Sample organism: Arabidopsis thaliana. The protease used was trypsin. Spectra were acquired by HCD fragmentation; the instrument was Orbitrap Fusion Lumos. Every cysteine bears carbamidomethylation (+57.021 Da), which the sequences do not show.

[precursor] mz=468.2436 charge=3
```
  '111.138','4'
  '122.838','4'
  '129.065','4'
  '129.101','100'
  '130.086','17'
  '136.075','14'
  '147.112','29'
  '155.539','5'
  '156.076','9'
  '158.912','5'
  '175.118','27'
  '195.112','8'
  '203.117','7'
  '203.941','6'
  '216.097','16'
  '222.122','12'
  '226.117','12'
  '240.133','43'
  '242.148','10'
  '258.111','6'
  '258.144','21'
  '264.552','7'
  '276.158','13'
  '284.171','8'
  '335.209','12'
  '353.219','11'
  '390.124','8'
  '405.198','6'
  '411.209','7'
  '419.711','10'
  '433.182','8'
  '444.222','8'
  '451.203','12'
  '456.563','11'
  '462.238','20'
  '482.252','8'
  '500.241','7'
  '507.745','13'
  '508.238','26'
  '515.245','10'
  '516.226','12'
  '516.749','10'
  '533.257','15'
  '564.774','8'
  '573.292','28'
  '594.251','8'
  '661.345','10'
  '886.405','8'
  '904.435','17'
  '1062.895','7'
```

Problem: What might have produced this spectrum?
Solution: {"EKIQENKQEEK": "99%"}

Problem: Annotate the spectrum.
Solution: y(1)-H2O+ 129.101; y(1)-NH3+ 130.086; y(1)+ 147.112; b(2)-H2O+ 240.133; int. IQ 242.148; b(2)+ 258.144; y(2)+ 276.158; b(3)-H2O+ 353.219; y(3)+ 405.198; prec-H2O+++ 462.238; b(4)-NH3+ 482.252; int. QENK 500.241; y(8)-H2O++ 507.745; y(8)-NH3++ 508.238; y(4)-H2O+ 515.245; y(4)-NH3+ 516.226; y(8)++ 516.749; y(4)+ 533.257; y(9)-NH3++ 564.774; y(9)++ 573.292; y(5)+ 661.345; y(7)+ 904.435

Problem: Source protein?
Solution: Protein TIC 100 (TIC100, Q8LPR8), residues 670 to 680; number of other genes with the same peptide: 4.

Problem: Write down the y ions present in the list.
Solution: y1, y2, y3, y4, y5, y7, y8 and y9.

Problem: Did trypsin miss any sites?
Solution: The chain stayed uncut after K2 and K7, which makes 2.

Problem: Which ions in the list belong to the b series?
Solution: b2.